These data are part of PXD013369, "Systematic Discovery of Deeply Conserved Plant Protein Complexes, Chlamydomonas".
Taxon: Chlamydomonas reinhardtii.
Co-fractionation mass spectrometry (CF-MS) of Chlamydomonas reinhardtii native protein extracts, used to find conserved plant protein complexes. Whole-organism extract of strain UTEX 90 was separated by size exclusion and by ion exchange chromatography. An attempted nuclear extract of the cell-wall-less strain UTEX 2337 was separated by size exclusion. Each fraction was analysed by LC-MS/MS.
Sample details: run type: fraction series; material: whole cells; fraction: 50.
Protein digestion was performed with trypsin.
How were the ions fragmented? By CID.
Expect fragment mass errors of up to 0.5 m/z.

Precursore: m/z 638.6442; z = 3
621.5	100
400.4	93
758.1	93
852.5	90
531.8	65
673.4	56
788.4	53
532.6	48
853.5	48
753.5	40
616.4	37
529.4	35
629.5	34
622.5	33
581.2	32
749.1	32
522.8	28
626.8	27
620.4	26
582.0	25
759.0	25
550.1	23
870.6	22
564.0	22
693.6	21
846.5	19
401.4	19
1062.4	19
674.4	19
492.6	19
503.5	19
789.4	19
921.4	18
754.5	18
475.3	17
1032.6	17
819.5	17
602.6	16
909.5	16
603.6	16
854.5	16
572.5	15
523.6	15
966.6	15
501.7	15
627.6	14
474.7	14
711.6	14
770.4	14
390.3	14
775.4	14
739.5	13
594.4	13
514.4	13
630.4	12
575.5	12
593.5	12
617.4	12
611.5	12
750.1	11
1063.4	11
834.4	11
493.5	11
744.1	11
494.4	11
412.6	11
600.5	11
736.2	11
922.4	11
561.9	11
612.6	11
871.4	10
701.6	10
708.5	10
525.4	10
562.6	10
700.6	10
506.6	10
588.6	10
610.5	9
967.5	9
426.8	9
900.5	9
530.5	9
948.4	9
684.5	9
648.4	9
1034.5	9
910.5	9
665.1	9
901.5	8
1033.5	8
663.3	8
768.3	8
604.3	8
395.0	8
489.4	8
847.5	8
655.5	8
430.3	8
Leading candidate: LEHIFLVGGC[+57.0215]DGSEPQR (confident)
PTMs: carbamidomethylation on C10; Molecular formula: C82H128N24O27S; Monoisotopic mass: 1912.9101 Da; Mass error: +0.3 ppm; Share of listed intensity explained: 54%; Bond coverage: 12 of 16; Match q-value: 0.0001; Precursor neutral mass: 1912.911 Da; Order not fixed by the main ion series: L1-H3, F5-L6, P15-Q16
Explained peaks:
y(7)++: 395.0
y(3): 400.4
y(3) 13C: 401.4
y(9)++: 503.5
y(4): 529.4
y(4) 13C: 530.5
y(10)++: 531.8
b(10)++: 564.0
y(11)++: 581.2
y(5): 616.4
y(5) 13C: 617.4
b(11)++: 621.5
y(6)-H2O: 655.5
y(6): 673.4
y(6) 13C: 674.4
b(13)++: 693.6
y(13)++: 711.6
b(14)-H2O++: 749.1
b(6): 753.5
b(6) 13C: 754.5
b(14)++: 758.1
y(14)++: 768.3
y(7)-H2O: 770.4
y(7): 788.4
y(7) 13C: 789.4
b(7): 852.5
b(7) 13C: 853.5
b(16)++: 870.6
b(8): 909.5
b(8) 13C: 910.5
y(8): 948.4
b(9): 966.6
b(9) 13C: 967.5
y(10): 1062.4
y(10) 13C: 1063.4